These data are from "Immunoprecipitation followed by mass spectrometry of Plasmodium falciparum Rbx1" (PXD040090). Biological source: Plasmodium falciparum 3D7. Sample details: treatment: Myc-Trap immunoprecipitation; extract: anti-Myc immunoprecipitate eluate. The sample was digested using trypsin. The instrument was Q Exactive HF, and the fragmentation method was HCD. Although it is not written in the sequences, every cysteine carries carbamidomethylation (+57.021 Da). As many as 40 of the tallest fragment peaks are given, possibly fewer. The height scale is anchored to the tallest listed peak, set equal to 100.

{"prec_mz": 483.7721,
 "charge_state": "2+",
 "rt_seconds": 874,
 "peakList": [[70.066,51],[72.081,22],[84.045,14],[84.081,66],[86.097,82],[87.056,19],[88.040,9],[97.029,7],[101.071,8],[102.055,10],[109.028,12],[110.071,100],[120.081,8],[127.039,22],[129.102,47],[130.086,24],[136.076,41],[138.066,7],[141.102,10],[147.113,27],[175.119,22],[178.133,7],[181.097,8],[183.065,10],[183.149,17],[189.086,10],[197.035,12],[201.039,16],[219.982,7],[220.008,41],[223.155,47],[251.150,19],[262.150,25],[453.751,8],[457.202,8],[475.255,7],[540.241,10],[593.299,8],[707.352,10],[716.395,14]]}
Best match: HILDNNIK
Certainty: almost certain
Mods: none
Chemical formula: C42H71N13O13
Error: +0.2 ppm
Cleavages seen: 4 of 7
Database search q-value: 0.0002
Source protein: Trophozoite exported protein 1 (TEX1, Q6LFN2)
Residues: 524-531
Organism: Plasmodium falciparum
Observed mass: 965.530 Da
Assigned peaks: imm(H) = 110.071; imm(L/I) = 86.097; imm(K-NH3) = 84.081; a2 = 223.155; y1-H2O = 129.102; y1 = 147.113; y1-NH3 = 130.086; imm(N) = 87.056; b2 = 251.150; y6 = 716.395; b6 = 707.352; imm(D) = 88.040; b5 = 593.299; int(LDNN) = 457.202; parent-NH3^2 = 475.255